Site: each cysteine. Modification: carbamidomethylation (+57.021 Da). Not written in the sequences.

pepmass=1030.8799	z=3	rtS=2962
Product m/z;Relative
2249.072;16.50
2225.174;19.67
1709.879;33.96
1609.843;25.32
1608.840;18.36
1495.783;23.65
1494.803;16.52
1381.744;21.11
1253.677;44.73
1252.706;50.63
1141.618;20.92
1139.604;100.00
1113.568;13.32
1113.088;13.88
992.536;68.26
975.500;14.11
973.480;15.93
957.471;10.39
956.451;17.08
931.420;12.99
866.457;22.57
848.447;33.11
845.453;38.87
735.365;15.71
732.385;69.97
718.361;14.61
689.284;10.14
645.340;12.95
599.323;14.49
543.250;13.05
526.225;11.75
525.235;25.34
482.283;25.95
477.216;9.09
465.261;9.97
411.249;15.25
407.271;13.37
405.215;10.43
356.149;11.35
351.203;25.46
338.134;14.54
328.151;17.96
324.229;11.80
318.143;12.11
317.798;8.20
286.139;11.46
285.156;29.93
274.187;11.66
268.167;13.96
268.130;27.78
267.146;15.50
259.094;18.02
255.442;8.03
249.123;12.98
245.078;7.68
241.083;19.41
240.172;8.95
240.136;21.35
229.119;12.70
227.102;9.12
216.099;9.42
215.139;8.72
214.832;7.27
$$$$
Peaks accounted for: {"y2": 274.187, "y3": 411.249, "y4": 482.283, "y5": 645.340, "y6": 732.385, "y7": 845.453, "y8": 992.536, "y9": 1139.604, "y10": 1252.706, "y12": 1494.803, "y13": 1608.840, "y14": 1709.879, "y19": 2225.174, "y19^2+": 1113.088, "b3": 285.156, "b5": 543.250, "b8": 866.457, "b13": 1381.744, "y4-17": 465.261, "y8-17": 975.500, "b3-18": 267.146, "b3-17": 268.130, "b5-18": 525.235, "b5-17": 526.225, "b7-18": 735.365, "b8-18": 848.447, "int IT": 215.139, "int TN": 216.099, "int EP": 227.102, "int VE": 229.119, "int EE-18": 241.083, "int TF": 249.123, "int EE": 259.094, "int LPG": 268.167, "int GVE": 286.139, "int PLL": 324.229, "int EEP-18": 338.134, "int EEP": 356.149, "y13 isotope": 1609.843}
Peptide call: QGVEEPLLPGITFTNNQLFFLSYAHVR
Posterior probability: 99%
PTMs: none; Molecular formula: C144H216N36O40; Cleavages seen: 15 of 26; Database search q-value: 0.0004; Observed mass: 3089.618 Da; Residues whose order the peaks leave open: Q1-V3, P6-L8, P9-F13, N16-Q17, V26-R27

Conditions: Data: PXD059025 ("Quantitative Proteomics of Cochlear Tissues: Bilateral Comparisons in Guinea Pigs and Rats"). Species listed for the study: Rattus norvegicus and Cavia porcellus. Sample details: run type: fraction series; material: cochlea (whole tissue); health: healthy; extract: SDS-PAGE in-gel trypsin digest; fraction: gel slice 3. Digestion enzyme: trypsin. Instrument = Q Exactive; fragmentation = HCD.